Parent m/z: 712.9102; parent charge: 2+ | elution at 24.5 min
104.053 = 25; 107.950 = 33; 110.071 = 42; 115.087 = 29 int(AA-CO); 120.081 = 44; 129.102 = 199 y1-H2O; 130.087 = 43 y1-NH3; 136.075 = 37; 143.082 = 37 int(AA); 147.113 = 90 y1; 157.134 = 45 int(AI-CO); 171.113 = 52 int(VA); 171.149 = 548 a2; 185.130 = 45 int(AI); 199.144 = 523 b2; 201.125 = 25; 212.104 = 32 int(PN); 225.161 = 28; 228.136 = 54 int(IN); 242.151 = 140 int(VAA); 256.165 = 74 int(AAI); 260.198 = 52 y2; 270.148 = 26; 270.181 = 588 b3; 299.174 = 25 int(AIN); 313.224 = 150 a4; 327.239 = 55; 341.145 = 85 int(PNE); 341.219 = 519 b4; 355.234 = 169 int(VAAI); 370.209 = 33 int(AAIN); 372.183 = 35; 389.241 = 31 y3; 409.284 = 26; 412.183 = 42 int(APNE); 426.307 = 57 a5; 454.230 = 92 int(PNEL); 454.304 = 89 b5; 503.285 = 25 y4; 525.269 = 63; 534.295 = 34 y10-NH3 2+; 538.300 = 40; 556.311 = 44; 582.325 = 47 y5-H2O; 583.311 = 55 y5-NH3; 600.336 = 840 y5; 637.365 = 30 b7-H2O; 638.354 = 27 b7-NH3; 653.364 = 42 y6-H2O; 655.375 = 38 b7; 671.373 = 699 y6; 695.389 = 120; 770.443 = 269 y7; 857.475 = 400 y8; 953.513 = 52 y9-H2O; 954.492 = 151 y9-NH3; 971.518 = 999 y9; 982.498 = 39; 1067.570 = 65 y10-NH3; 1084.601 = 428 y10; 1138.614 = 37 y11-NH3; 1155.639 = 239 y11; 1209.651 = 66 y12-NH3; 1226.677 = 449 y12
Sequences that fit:
#1 VVAAINSVAPNELK (99%)
Elemental formula: C63H109N17O20; Theoretical neutral mass: 1423.8035 Da; Error: +1.7 ppm; Share of listed intensity explained: 93%; From protein: Isoleucine--tRNA ligase (ileS, Q6LX78); Position in protein: 886-899; Residues the ladder does not order: none

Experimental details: Species listed for the study: Nitratidesulfovibrio vulgaris str. Hildenborough and Methanococcus maripaludis S2. Sample conditions: treatment: monoculture; material: whole cells; medium: CCMA medium, anaerobic, 37 °C; time: stationary phase. The proteins were cleaved with trypsin. Spectra were recorded on Orbitrap Exploris 480 using HCD fragmentation.